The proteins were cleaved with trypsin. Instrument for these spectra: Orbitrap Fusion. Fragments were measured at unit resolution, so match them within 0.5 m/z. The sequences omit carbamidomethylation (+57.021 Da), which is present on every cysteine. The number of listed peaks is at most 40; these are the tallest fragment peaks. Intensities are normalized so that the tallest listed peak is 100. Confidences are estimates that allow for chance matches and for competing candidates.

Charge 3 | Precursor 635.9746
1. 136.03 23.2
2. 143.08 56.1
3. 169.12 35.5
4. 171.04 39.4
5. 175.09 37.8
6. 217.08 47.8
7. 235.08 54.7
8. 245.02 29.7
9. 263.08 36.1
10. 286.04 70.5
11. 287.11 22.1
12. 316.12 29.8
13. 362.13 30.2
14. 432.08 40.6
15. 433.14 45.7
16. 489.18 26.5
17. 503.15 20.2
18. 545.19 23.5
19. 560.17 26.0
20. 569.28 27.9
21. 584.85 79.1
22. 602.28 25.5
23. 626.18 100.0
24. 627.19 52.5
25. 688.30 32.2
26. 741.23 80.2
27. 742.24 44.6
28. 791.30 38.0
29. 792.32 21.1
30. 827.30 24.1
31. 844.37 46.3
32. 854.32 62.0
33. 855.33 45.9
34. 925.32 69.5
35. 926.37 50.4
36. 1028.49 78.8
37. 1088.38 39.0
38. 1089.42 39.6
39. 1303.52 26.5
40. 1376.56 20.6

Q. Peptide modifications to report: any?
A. No.

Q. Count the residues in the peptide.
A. The peptide is 18 residues long.

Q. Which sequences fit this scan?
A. {"AVDFVAGGTYALDGHQER": 0.99}

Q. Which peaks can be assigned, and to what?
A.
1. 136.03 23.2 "Imm-Y"
2. 143.08 56.1 "a2"
3. 169.12 35.5 "none"
4. 171.04 39.4 "b2"
5. 175.09 37.8 "y1"
6. 217.08 47.8 "none"
7. 235.08 54.7 "none"
8. 245.02 29.7 "none"
9. 263.08 36.1 "none"
10. 286.04 70.5 "b3"
11. 287.11 22.1 "none"
12. 316.12 29.8 "none"
13. 362.13 30.2 "none"
14. 432.08 40.6 "y3"
15. 433.14 45.7 "b4"
16. 489.18 26.5 "none"
17. 503.15 20.2 "none"
18. 545.19 23.5 "y9++"
19. 560.17 26.0 "none"
20. 569.28 27.9 "y4"
21. 584.85 79.1 "none"
22. 602.28 25.5 "none"
23. 626.18 100.0 "y5"
24. 627.19 52.5 "y5 13C"
25. 688.30 32.2 "y13++"
26. 741.23 80.2 "y6"
27. 742.24 44.6 "y6 13C"
28. 791.30 38.0 "none"
29. 792.32 21.1 "none"
30. 827.30 24.1 "none"
31. 844.37 46.3 "none"
32. 854.32 62.0 "y7"
33. 855.33 45.9 "none"
34. 925.32 69.5 "y8"
35. 926.37 50.4 "y8 13C"
36. 1028.49 78.8 "none"
37. 1088.38 39.0 "y9"
38. 1089.42 39.6 "none"
39. 1303.52 26.5 "y12"
40. 1376.56 20.6 "none"

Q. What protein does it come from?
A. Cell division protein SepF (sepF, Q10V94), residues 142 to 159.

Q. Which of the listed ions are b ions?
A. b2, b3 and b4.

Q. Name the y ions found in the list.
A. y1, y3, y4, y5, y6, y7, y8, y9, y12 and y13.

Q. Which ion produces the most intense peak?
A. Identity of m/z 626.18: y5 - the last 5 residues (GHQER), charge 1+.